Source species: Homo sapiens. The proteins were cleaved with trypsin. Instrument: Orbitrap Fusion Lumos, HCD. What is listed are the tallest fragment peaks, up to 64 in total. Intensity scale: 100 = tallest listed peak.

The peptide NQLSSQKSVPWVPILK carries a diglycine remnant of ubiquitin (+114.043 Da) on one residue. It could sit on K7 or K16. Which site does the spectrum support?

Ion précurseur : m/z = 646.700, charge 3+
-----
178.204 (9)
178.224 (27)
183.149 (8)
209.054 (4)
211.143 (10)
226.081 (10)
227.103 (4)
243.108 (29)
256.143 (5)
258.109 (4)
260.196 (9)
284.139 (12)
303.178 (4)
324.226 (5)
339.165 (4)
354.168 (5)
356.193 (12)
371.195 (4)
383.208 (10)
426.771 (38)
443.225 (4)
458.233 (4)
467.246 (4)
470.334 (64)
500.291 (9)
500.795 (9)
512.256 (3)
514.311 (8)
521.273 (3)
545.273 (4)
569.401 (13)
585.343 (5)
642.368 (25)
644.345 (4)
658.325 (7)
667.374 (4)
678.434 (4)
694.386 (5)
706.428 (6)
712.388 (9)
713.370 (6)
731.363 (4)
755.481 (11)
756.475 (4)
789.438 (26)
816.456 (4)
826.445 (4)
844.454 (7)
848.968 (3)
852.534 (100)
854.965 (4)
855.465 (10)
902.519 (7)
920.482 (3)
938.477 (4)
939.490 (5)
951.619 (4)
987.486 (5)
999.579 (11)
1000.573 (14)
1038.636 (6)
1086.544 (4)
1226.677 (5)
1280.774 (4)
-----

The ion evidence from y7++ at 426.771, y4 at 470.334 and y7 at 852.534 matches a modified K7 and not a modification on K16. The site is K7, and the peptide is written NQLSSQK[+114.0429]SVPWVPILK.

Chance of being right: 99%
Annotated peaks: 183.149 = PI-CO internal, 211.143 = PI internal, 226.081 = b2-NH3, 243.108 = b2, 256.143 = PW-CO internal, 260.196 = y2, 284.139 = PW internal, 324.226 = PIL internal, 339.165 = b3-NH3, 356.193 = b3, 383.208 = VPW internal, 426.771 = y7++, 443.225 = b4, 458.233 = SQK[+114.0429] internal, 470.334 = y4, 569.401 = y5, 706.428 = PWVPIL internal, 755.481 = y6, 852.534 = y7, 987.486 = b8, 1038.636 = y9, 1086.544 = b9, 1280.774 = y10